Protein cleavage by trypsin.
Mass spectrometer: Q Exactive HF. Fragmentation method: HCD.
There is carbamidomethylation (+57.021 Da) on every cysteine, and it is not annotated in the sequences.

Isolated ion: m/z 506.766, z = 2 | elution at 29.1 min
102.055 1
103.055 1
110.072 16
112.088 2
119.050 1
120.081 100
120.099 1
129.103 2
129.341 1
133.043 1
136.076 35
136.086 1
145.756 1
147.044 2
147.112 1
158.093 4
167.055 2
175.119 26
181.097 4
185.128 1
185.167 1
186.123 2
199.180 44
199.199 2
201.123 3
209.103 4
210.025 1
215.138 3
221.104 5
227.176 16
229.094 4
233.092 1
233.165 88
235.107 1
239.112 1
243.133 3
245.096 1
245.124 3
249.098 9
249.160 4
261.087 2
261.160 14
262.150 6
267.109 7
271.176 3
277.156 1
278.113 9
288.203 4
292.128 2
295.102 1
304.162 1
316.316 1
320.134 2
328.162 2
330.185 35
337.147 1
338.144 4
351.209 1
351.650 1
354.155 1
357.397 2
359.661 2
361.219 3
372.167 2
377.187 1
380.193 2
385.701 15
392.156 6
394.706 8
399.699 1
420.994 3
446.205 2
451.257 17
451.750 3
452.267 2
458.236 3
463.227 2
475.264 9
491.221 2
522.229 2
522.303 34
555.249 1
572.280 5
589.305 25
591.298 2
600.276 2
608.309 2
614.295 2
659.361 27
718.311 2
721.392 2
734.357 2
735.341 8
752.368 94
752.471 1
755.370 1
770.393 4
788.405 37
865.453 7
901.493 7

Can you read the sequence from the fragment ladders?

With a charge of 2+, the precursor at m/z 506.766 amounts to 1011.517 Da as a neutral molecule.

y ions, from the C-terminus, starting at water plus a proton (19.018):
y1 175.119: +156.101 = R
y2 262.150: +87.031 = S
y3 361.219: +99.069 = V
y4 475.264: +114.045 = N
y5 589.305: +114.041 = N
y6 752.368: +163.063 = Y
y7 865.453: +113.085 = L/I
What is left from the last y ion to MH+: 147.07 = F

The peptide assignment is FIYNNVSR, for which the calculated mass is 1011.514 Da. The steps do not tell L from I, so the letters chosen there are not shown by the ladders.

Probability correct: 0.99
Ion assignments:
  112.088 R-17 immonium
  120.081 F immonium
  136.076 Y immonium
  158.093 y1-17
  175.119 y1
  229.094 int(NN)
  233.165 a2
  245.124 y2-17
  249.160 int(IY-28)
  261.160 b2
  262.150 y2
  277.156 int(IY)
  278.113 int(YN)
  328.162 int(NNV)
  361.219 y3
  392.156 int(YNN)
  458.236 y4-17
  475.264 y4
  491.221 int(YNNV)
  572.280 y5-17
  589.305 y5
  734.357 b6-17
  735.341 y6-17
  752.368 y6
  865.453 y7